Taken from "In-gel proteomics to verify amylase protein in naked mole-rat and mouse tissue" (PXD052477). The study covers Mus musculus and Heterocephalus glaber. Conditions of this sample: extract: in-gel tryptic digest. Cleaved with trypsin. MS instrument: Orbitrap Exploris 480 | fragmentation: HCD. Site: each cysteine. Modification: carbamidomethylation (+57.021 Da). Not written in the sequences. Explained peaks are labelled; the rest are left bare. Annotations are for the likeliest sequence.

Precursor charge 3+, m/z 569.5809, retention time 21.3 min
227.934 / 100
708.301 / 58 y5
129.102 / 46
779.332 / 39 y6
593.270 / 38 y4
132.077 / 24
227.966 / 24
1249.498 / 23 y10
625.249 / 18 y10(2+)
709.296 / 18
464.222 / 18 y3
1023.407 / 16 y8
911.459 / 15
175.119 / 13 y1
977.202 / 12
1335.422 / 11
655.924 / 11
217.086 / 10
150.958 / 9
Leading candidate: NQSKPEDEADEW[Dioxidation]AR 0.85; alternatively another sequence or form 0.15
Elemental formula: C69H103N21O30
Precursor error: +1.7 ppm
Matched intensity: 44%
Bonds covered: 7 of 13
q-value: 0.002
Precursor neutral mass: 1705.721 Da
Stretches of unproven order: N1-K4, P5-E6, D7-E8, W12-A13